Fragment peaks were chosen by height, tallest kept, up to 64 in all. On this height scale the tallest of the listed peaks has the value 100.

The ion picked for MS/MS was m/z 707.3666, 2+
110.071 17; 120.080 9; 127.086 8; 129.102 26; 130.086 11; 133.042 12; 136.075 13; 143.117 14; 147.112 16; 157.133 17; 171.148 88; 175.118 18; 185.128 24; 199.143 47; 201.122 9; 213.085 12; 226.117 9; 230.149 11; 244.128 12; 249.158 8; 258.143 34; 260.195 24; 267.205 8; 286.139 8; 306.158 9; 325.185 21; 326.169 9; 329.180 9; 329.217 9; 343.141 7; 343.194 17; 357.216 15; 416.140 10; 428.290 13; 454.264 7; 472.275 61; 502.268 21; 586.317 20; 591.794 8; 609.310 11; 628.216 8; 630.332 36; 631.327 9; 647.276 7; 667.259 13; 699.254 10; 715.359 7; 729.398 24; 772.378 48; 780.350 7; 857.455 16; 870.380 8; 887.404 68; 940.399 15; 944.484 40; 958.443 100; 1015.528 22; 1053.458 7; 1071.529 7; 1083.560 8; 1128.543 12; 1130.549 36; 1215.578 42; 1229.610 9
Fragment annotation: 147.112 (y1+ +K), 260.195 (y2+ +L), 472.275 (y4+ +PD), 586.317 (y5+ +N), 715.359 (y6+ +E), 772.378 (y7+ +G), 887.404 (y8+ +N[+0.9840]), 958.443 (y9+ +A), 1071.529 (y10+ +I), 1128.543 (y11+ +G), 1215.578 (y12+ +S), 199.143 (b2+ +VV), 343.194 (b4+ +SG), 129.102 (y1-H2O+), 130.086 (y1-NH3+), 357.216 (y3-H2O+), 454.264 (y4-H2O+), 870.380 (y8-NH3+), 325.185 (b4-H2O+), 171.148 (a2+), 157.133 (int. IA-CO), 185.128 (int. IA), 213.085 (int. PD), 226.117 (int. VSG-H2O), 244.128 (int. VSG), 258.143 (int. SGI), 326.169 (int. PDL), 329.180 (int. SGIA), 416.140 (int. N[+0.9840]GEN)
Matches:
#1 VVSGIAN[+0.9840]GENPDLK	confident, 99%
Mods: deamidation on N7
Theoretical neutral mass: 1412.7147 Da
Precursor mass error: +2.8 ppm
Intensity explained: 62%
Bond coverage: 11 of 13
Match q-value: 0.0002
Observed mass: 1412.719 Da

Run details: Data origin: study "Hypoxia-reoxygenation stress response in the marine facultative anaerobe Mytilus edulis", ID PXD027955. The analysed material came from Mytilus edulis. Conditions of this sample: material: digestive gland mitochondria; extract: phosphoprotein enrichment; treatment: hypoxia-reoxygenation (10 min anoxia, 15 min reoxygenation). The peptides come from proteins digested with trypsin. Analysis was carried out on Q Exactive.